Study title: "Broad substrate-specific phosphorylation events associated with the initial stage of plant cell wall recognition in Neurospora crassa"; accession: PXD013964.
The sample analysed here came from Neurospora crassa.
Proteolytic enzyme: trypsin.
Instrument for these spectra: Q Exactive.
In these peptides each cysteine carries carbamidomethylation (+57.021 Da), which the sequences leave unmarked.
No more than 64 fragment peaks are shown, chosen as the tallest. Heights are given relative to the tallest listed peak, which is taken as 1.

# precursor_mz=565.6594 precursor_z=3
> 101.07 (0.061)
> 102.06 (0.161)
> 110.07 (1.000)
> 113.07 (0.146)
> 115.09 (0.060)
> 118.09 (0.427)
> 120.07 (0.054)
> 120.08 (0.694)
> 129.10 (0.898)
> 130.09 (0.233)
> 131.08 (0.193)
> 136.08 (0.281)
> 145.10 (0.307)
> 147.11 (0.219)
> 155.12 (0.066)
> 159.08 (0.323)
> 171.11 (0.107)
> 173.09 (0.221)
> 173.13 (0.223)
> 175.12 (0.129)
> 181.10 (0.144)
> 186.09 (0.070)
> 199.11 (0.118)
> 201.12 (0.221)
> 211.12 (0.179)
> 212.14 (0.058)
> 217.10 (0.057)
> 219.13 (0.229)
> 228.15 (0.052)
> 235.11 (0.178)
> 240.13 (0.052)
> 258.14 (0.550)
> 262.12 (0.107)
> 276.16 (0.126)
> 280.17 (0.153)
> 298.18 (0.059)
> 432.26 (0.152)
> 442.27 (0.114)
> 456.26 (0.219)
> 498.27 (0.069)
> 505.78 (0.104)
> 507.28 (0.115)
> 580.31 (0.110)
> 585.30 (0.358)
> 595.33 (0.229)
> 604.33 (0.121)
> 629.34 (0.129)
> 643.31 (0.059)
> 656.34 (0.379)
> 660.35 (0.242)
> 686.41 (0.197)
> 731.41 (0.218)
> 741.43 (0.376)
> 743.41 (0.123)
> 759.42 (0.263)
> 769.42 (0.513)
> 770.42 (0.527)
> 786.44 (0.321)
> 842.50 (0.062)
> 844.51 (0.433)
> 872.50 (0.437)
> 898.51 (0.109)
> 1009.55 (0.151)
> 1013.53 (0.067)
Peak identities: 102.06 immonium E | 110.07 immonium H | 120.08 immonium F | 129.10 y1-18 | 130.09 y1-17 | 147.11 y1 | 258.14 y2-18 | 276.16 y2 | 280.17 internal PTV-18 | 298.18 internal PTV | 456.26 b4 | 595.33 b11-18^2+ | 604.33 b11^2+ | 660.35 b6 | 686.41 y6 | 759.42 b7 | 844.51 a8 | 872.50 b8
Interpretation: RIGEFGVLHPTVLEK, probability 0.99
Modified residues: none | Molecular formula: C78H127N21O21 | Calculated monoisotopic mass: 1693.9515 Da | Error: +2.8 ppm | Share of listed intensity explained: 43% | Bond coverage: 8 of 14 | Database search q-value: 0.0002 | Protein: phenylalanine--tRNA ligase (NCU08888, Q1K6A2) | Position in protein: 576-590 | Species: Neurospora crassa | Observed mass: 1693.956 Da